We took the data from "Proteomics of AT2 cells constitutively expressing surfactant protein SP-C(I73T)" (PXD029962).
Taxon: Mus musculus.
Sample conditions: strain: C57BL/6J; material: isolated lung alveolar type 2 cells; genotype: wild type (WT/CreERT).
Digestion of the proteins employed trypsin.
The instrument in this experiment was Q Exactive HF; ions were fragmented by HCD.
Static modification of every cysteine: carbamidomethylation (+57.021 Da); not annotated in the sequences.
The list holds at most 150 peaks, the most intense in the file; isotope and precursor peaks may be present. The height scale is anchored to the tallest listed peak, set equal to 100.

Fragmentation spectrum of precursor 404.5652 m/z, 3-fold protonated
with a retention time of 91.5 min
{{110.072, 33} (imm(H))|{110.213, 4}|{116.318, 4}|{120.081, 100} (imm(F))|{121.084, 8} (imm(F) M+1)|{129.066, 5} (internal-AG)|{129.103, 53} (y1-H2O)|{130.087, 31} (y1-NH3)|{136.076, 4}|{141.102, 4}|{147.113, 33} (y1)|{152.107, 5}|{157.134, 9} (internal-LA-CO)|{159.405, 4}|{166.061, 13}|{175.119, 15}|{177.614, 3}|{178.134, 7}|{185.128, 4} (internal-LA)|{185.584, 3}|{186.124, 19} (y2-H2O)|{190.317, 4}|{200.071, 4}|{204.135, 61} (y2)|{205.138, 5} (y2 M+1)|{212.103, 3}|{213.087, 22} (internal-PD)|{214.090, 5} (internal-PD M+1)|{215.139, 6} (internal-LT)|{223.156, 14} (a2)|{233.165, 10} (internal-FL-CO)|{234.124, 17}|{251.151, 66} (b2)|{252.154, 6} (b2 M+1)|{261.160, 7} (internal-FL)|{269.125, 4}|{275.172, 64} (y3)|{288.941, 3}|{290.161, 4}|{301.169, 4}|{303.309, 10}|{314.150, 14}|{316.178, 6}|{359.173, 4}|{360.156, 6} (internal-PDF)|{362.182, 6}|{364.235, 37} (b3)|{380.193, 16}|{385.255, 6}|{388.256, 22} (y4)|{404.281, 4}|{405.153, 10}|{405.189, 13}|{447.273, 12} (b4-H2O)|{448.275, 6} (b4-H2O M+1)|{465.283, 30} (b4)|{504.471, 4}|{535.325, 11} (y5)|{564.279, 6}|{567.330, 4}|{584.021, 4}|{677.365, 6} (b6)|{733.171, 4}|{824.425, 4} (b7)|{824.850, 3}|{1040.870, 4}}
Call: IHLTPDFLAGK (confidence 0.99)
Mods: none; Calculated mass: 1210.6710 Da; Precursor error: +2.3 ppm; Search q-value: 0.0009; From protein: Calcium-activated chloride channel regulator 1 (Clca1, Q9D7Z6); Location: 132-142; Species: Mus musculus; Observed mass: 1210.674 Da